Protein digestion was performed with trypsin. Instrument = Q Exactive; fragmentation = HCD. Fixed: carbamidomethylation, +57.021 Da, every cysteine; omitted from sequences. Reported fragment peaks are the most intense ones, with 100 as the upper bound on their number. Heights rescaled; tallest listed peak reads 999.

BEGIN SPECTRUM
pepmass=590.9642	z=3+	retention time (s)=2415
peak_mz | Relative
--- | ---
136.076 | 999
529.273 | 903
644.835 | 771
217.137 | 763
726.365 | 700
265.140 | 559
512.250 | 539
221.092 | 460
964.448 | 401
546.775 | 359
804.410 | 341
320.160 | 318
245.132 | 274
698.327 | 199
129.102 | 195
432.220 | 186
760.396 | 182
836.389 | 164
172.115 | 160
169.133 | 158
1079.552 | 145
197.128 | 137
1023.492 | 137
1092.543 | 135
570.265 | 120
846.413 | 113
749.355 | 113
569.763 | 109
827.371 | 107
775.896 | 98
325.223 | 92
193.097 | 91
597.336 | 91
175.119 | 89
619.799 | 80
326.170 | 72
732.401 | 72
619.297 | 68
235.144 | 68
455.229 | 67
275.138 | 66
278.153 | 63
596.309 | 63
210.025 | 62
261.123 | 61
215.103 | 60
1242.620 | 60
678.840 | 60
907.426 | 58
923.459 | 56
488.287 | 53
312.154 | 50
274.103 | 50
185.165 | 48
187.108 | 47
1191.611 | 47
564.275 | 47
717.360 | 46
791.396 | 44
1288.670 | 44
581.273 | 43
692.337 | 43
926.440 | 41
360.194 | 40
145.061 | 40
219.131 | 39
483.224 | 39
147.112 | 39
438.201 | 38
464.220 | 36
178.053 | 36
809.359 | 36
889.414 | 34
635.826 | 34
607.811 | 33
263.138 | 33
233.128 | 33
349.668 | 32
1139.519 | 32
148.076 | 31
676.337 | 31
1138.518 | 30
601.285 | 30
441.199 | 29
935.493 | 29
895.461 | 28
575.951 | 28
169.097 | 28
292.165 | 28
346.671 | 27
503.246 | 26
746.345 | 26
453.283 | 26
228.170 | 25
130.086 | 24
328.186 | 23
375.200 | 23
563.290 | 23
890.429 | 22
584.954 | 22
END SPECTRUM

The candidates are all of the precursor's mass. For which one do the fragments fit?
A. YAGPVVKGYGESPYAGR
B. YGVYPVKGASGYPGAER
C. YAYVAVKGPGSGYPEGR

B fits best. The counts of b and y ions that match are 5 for A, 26 for B and 2 for C.

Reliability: almost certain, 99%
Identified fragments:
136.08 → imm. Y
145.06 → internal SG
169.13 → internal PV-CO
175.12 → y1+
193.10 → a2+
197.13 → internal PV
221.09 → b2+
228.17 → internal VK
233.13 → internal YP-CO
235.14 → internal VY-CO
261.12 → internal YP
263.14 → internal VY
265.14 → y5++
292.17 → a3+
320.16 → b3+
325.22 → internal PVK
346.67 → y6++
360.19 → internal VYP
375.20 → y3+
432.22 → y4+
453.28 → internal PVKGA
455.23 → a4+
483.22 → b4+
488.29 → internal YPVK
512.25 → y5-NH3+
529.27 → y5+
546.78 → y11++
596.31 → y12++
635.83 → y13-H2O++
644.84 → y13++
692.34 → y6+
717.36 → y14-H2O++
726.37 → y14++
749.36 → y7+
775.90 → y15++
804.41 → y16++
836.39 → y8+
889.41 → y9-H2O+
907.43 → y9+
935.49 → b9+
964.45 → y10+
1079.55 → b11+
1092.54 → y11+
1191.61 → y12+
1242.62 → b12+
1288.67 → y13+